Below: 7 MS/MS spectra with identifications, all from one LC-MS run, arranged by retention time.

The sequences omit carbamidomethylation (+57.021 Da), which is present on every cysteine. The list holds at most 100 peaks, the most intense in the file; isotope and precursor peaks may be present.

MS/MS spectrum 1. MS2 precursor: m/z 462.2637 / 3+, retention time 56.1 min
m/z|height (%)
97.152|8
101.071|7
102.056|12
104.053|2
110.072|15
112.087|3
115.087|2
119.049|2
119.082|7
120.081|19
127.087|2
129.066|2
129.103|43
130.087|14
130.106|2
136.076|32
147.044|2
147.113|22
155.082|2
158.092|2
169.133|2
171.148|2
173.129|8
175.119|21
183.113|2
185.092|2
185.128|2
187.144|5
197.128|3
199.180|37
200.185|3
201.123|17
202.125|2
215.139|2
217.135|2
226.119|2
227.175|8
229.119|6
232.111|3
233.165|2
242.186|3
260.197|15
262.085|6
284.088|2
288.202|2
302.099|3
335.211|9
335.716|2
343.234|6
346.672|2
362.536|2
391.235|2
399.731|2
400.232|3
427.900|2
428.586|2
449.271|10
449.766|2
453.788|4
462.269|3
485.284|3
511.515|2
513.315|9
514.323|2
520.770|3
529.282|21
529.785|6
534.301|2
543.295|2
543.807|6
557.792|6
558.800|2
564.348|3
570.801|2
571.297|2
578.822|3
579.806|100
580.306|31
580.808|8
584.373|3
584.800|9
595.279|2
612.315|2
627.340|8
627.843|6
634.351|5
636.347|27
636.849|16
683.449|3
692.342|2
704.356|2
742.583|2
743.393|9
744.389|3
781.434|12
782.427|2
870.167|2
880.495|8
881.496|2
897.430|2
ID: LLTCVERPQLR (0.99)
What each peak is: 101.071 is immonium Q; 102.056 is immonium E; 112.087 is immonium R-NH3; 158.092 is y1-NH3; 175.119 is y1; 187.144 is internal LT-CO; 197.128 is internal LT-H2O; 199.180 is a2; 200.185 is a2 M+1; 201.123 is internal VE-CO; 202.125 is internal VE-CO M+1; 215.139 is internal LT; 226.119 is internal PQ; 227.175 is b2; 229.119 is internal VE; 262.085 is internal TC; 288.202 is y2; 335.211 is y5²⁺; 335.716 is y5²⁺ M+1; 399.731 is y6²⁺; 400.232 is y6²⁺ M+1; 449.271 is y7²⁺; 513.315 is y4; 514.323 is y4 M+1; 520.770 is y8-NH3²⁺; 529.282 is y8²⁺; 529.785 is y8²⁺ M+1; 570.801 is y9-H2O²⁺; 571.297 is y9-NH3²⁺; 579.806 is y9²⁺; 580.306 is y9²⁺ M+1; 580.808 is y9²⁺ M+2; 627.340 is y10-H2O²⁺; 627.843 is y10-H2O²⁺ M+1; 636.347 is y10²⁺; 636.849 is y10²⁺ M+1; 781.434 is y6-NH3; 880.495 is y7-NH3; 881.496 is y7-NH3 M+1

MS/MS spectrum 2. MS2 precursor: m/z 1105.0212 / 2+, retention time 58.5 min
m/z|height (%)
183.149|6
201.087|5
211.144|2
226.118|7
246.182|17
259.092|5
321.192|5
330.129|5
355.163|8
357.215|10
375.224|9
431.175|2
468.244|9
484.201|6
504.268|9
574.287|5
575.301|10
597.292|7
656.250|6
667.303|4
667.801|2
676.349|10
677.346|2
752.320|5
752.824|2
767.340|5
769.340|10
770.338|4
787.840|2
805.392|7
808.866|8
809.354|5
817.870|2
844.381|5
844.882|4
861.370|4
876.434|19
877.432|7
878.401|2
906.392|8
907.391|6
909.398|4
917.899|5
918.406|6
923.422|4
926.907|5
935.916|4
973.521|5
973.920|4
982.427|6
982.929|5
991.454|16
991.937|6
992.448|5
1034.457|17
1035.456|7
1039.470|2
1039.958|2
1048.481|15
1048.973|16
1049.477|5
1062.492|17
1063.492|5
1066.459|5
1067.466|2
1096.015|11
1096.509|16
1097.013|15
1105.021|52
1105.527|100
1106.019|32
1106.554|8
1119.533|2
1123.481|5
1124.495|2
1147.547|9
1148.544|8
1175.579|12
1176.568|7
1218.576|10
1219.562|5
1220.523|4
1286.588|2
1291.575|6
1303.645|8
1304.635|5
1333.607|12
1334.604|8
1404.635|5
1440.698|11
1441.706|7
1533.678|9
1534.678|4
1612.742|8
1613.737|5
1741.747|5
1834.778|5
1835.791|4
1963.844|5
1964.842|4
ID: LPQEEGDHQIADAETAEEVK (0.99)
What each peak is: 183.149 is a2; 201.087 is internal AE; 211.144 is b2; 226.118 is internal PQ; 246.182 is y2; 259.092 is internal EE; 321.192 is b3-H2O; 330.129 is internal AEE; 355.163 is internal PQE; 357.215 is y3-H2O; 375.224 is y3; 431.175 is internal ETAE; 468.244 is b4; 484.201 is internal PQEE; 504.268 is y4; 575.301 is y5; 597.292 is b5; 656.250 is internal PQEEGD; 667.303 is b12²⁺; 667.801 is b12²⁺ M+1; 676.349 is y6; 677.346 is y6 M+1; 752.320 is b7-NH3; 767.340 is b14²⁺; 769.340 is b7; 770.338 is b7 M+1; 805.392 is y7; 808.866 is b15-H2O²⁺; 809.354 is b15-NH3²⁺; 817.870 is b15²⁺; 844.381 is b16-H2O²⁺; 844.882 is b16-H2O²⁺ M+1; 876.434 is y8; 877.432 is y8 M+1; 878.401 is a8; 906.392 is b8; 907.391 is b8 M+1; 909.398 is b17-NH3²⁺; 917.899 is b17²⁺; 918.406 is b17²⁺ M+1; 926.907 is y17-H2O²⁺; 935.916 is y17²⁺; 973.920 is b18-NH3²⁺; 982.427 is b18²⁺; 982.929 is b18²⁺ M+1; 991.454 is y9; 1034.457 is b9; 1035.456 is b9 M+1; 1039.470 is y19-H2O²⁺; 1039.958 is y19-NH3²⁺; 1048.481 is y19²⁺; 1062.492 is y10; 1063.492 is y10 M+1; 1096.015 is p-H2O²⁺; 1096.509 is p-H2O²⁺ M+1; 1097.013 is p-H2O²⁺ M+2; 1105.021 is p²⁺; 1105.527 is p²⁺ M+1; 1147.547 is b10; 1148.544 is b10 M+1; 1175.579 is y11; 1218.576 is b11; 1286.588 is y12-NH3; 1303.645 is y12; 1333.607 is b12; 1334.604 is b12 M+1; 1404.635 is b13; 1440.698 is y13; 1441.706 is y13 M+1; 1533.678 is b14; 1534.678 is b14 M+1; 1612.742 is y15; 1613.737 is y15 M+1; 1834.778 is b17; 1835.791 is b17 M+1; 1963.844 is b18; 1964.842 is b18 M+1

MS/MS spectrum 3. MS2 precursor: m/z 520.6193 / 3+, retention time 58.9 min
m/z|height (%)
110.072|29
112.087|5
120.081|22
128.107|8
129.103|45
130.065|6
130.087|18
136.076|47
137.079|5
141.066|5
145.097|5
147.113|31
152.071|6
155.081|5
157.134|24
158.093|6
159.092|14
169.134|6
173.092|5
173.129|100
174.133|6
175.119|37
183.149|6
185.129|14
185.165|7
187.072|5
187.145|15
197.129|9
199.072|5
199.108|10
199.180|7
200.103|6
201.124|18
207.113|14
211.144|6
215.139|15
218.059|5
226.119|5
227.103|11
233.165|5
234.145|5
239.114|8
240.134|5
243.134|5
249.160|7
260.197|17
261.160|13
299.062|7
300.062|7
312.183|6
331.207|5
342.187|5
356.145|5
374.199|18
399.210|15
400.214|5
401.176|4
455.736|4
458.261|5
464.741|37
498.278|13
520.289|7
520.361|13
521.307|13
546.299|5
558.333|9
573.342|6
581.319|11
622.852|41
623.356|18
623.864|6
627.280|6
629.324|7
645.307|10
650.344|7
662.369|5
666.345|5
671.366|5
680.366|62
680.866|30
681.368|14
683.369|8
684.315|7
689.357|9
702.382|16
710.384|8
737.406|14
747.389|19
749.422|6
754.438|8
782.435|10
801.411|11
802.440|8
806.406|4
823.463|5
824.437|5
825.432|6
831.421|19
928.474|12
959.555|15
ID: SIDERPLSSSTLVR (0.99)
What each peak is: 112.087 is immonium R-NH3; 158.093 is y1-NH3; 173.129 is a2; 174.133 is a2 M+1; 175.119 is y1; 201.124 is b2; 401.176 is internal DER; 558.333 is y10²⁺; 622.852 is y11²⁺; 623.356 is y11²⁺ M+1; 671.366 is y12-H2O²⁺; 680.366 is y12²⁺; 680.866 is y12²⁺ M+1; 681.368 is y12²⁺ M+2; 749.422 is y7; 959.555 is y9

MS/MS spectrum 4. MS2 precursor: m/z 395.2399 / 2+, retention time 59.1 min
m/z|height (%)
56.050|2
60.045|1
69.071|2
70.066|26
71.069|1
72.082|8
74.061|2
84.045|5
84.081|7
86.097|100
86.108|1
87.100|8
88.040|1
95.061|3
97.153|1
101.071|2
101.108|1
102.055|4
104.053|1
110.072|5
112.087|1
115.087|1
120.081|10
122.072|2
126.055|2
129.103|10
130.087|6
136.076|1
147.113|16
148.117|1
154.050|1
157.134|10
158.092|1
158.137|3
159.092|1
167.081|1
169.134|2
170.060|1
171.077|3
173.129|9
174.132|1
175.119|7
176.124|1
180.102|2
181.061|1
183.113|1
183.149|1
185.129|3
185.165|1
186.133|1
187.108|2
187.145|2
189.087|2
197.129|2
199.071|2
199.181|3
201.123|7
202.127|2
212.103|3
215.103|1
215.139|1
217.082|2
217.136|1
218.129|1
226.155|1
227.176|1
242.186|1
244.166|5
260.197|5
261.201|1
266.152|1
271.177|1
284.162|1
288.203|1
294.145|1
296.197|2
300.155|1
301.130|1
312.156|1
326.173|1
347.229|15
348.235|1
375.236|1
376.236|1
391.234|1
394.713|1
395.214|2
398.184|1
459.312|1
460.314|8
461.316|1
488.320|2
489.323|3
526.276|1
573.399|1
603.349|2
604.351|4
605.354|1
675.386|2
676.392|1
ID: ESIISLK (0.99)
What each peak is: 60.045 is immonium S; 84.045 is immonium E-H2O; 84.081 is immonium K-NH3; 86.097 is immonium L/I; 87.100 is immonium L/I M+1; 101.108 is immonium K; 102.055 is a1; 129.103 is y1-H2O; 130.087 is y1-NH3; 147.113 is y1; 148.117 is y1 M+1; 173.129 is internal SI-CO; 174.132 is internal SI-CO M+1; 183.113 is internal SI-H2O; 189.087 is a2; 199.071 is b2-H2O; 199.181 is internal II-CO; 201.123 is internal SI; 202.127 is internal SI M+1; 217.082 is b2; 227.176 is internal II; 242.186 is y2-H2O; 260.197 is y2; 261.201 is y2 M+1; 312.156 is b3-H2O; 347.229 is y3; 348.235 is y3 M+1; 460.314 is y4; 461.316 is y4 M+1; 573.399 is y5

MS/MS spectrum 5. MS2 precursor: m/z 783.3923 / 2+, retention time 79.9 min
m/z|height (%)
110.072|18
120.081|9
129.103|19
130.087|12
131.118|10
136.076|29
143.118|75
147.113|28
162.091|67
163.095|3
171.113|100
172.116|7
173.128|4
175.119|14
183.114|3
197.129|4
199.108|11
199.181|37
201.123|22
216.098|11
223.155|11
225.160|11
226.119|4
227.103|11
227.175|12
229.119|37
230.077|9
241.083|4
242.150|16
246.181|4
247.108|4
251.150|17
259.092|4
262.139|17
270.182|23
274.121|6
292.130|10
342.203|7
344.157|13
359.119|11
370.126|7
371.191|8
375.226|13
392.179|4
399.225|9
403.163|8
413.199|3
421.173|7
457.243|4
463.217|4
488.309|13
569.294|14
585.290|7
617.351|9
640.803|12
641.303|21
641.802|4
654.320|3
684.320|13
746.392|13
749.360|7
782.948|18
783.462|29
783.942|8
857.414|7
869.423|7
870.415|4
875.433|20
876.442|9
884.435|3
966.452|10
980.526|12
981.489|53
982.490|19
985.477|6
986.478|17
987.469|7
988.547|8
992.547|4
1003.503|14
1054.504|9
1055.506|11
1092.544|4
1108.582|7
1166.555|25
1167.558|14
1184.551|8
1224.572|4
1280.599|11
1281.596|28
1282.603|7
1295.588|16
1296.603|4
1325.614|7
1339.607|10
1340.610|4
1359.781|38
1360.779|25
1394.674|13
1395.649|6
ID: AVVEYQEEELLDK at M+1 (0.90)
What each peak is: 129.103 is y1-H2O; 130.087 is y1-NH3; 136.076 is immonium Y; 143.118 is a2; 147.113 is y1; 171.113 is b2; 172.116 is b2 M+1; 262.139 is y2; 270.182 is b3; 375.226 is y3; 392.179 is internal VEY; 399.225 is b4; 403.163 is internal EYQ-H2O; 421.173 is internal EYQ; 488.309 is y4; 617.351 is y5; 746.392 is y6; 857.414 is y7-H2O; 875.433 is y7; 876.442 is y7 M+1; 985.477 is y8-H2O; 986.478 is y8-NH3; 1003.503 is y8; 1166.555 is y9; 1167.558 is y9 M+1; 1295.588 is y10; 1394.674 is y11
Likely co-fragmented peptide: IIDNEPSIDSFSTK, 2+, precursor 783.39. Ions: 227.175 is b2; 342.203 is b3; 569.294 is y5; 585.290 is b5; 684.320 is y6; 884.435 is y8; 981.489 is y9; 1224.572 is y11; 1339.607 is y12

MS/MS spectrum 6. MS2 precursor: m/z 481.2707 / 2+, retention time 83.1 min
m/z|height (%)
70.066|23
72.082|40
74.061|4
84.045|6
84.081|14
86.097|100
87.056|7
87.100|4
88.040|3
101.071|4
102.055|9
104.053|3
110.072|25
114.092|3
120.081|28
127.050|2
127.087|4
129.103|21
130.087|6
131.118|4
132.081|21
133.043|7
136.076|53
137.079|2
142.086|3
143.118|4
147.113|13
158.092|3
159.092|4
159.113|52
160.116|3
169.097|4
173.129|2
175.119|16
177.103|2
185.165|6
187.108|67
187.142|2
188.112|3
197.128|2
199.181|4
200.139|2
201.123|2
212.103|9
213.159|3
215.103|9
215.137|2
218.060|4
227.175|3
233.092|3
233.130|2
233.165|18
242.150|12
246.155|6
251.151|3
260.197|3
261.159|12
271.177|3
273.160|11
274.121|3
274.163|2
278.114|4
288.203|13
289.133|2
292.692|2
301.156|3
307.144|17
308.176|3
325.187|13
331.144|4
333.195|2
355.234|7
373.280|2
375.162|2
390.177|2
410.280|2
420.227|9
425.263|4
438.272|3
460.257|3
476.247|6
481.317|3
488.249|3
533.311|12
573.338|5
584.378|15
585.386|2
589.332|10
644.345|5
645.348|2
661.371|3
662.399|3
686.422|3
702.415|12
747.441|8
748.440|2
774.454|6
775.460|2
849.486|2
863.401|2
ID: DVYPNLLK (0.99)
What each peak is: 70.066 is immonium P; 72.082 is immonium V; 84.081 is immonium K-NH3; 86.097 is immonium L/I; 87.056 is immonium N; 87.100 is immonium L/I M+1; 88.040 is a1; 129.103 is y1-H2O; 130.087 is y1-NH3; 136.076 is immonium Y; 137.079 is immonium Y M+1; 147.113 is y1; 187.108 is a2; 188.112 is a2 M+1; 215.103 is b2; 260.197 is y2; 292.692 is y5²⁺; 325.187 is internal PNL; 373.280 is y3; 438.272 is internal PNLL; 488.249 is internal YPNL; 584.378 is y5; 585.386 is y5 M+1; 747.441 is y6; 748.440 is y6 M+1
Likely co-fragmented peptide: LFILTEAR, 2+, precursor 481.79. Ions: 175.119 is y1; 246.155 is y2; 261.159 is b2; 476.247 is y4; 589.332 is y5; 702.415 is y6; 849.486 is y7

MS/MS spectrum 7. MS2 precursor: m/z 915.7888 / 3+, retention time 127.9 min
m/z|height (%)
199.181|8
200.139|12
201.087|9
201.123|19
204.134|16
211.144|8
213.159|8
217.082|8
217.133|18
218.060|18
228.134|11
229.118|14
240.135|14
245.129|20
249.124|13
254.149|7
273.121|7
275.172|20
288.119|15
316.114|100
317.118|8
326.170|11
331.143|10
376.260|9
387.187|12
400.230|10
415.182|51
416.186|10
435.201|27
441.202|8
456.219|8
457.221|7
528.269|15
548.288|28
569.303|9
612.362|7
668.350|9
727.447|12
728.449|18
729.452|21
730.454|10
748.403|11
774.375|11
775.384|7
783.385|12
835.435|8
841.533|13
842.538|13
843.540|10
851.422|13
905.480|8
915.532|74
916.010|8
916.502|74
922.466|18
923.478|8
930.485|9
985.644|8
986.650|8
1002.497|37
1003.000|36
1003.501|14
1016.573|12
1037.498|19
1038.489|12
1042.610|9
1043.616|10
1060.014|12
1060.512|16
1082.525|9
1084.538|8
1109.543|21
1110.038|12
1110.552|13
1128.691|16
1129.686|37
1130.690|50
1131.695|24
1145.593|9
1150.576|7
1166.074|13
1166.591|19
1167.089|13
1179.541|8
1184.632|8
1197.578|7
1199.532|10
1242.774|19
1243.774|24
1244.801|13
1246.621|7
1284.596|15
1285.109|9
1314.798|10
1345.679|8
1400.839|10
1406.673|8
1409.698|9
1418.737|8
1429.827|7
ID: DAEVIVDWRPLDDALDSSSILCAGK (0.99)
What each peak is: 204.134 is y2; 275.172 is y3; 288.119 is a3; 316.114 is b3; 317.118 is b3 M+1; 326.170 is internal PLD; 387.187 is a4; 415.182 is b4; 416.186 is b4 M+1; 435.201 is y4; 528.269 is b5; 548.288 is y5; 748.403 is y7; 774.375 is y15-NH3²⁺; 835.435 is y8; 922.466 is y9; 923.478 is y9 M+1; 1002.497 is y18²⁺; 1003.000 is y18²⁺ M+1; 1003.501 is y18²⁺ M+2; 1037.498 is y10; 1060.014 is y19²⁺; 1060.512 is y19²⁺ M+1; 1084.538 is b9; 1109.543 is y20²⁺; 1110.038 is y20²⁺ M+1; 1150.576 is y11; 1166.074 is y21²⁺; 1409.698 is b12

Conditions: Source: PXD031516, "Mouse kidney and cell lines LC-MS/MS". Derived from Mus musculus. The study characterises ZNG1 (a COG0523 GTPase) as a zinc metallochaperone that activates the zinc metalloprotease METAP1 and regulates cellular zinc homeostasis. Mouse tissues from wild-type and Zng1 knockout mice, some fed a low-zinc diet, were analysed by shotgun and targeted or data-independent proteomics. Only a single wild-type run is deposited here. Sample conditions: genotype: wild type. Digestion was done with trypsin. The spectra were recorded with HCD fragmentation.